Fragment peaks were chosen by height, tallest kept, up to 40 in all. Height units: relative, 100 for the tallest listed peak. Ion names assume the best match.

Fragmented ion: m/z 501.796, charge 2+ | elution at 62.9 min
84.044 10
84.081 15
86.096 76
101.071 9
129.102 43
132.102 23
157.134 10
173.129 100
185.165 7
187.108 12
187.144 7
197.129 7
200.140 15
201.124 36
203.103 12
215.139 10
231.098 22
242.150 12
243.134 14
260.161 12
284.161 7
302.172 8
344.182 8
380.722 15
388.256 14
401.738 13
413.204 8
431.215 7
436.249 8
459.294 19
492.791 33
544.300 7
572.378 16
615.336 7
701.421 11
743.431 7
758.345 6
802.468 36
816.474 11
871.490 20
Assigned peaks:
- 84.044: immonium E-H2O
- 84.081: immonium K-NH3
- 86.096: immonium L/I
- 101.071: immonium Q
- 132.102: y1+
- 173.129: a2+
- 187.144: int LT-CO
- 197.129: int LT-H2O
- 200.140: int AK
- 201.124: b2+
- 203.103: int TE-CO
- 215.139: int LT
- 231.098: int TE
- 242.150: y2-H2O+
- 243.134: y2-NH3+
- 260.161: y2+
- 284.161: b3-H2O+
- 302.172: b3+
- 344.182: int LTE
- 388.256: y3+
- 401.738: y7++
- 413.204: b4-H2O+
- 431.215: b4+
- 436.249: b8++
- 459.294: y4+
- 492.791: precursor-H2O++
- 544.300: b5+
- 572.378: y5+
- 615.336: b6+
- 701.421: y6+
- 743.431: b7+
- 802.468: y7+
- 871.490: b8+
Plausible peptides:
1. SLTEIAKQL, probability 0.99
Modified residues: none
Elemental formula: C44H79N11O15
Calculated monoisotopic mass: 1001.5757 Da
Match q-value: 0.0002
Protein match: Putative tripartite motif-containing protein 61 (TRIM61, Q5EBN2)
Position in protein: 73-81
Protein's organism: Homo sapiens
Observed mass: 1001.577 Da
Stretches of unproven order: S1-L2

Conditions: Organism(s): Homo sapiens. Sample details: run type: fraction series; strain: SK-N-MC expressing HLA-A*02:01; material: cells; health: Ewing sarcoma; treatment: interferon gamma; dose: 100 IU/mL; time: 24 h; extract: HLA class I peptides (bb7.2 immunoprecipitation); fraction: 1. No protease step here; the peptides were measured undigested. Precursors were fragmented using HCD; instrument: Orbitrap Fusion.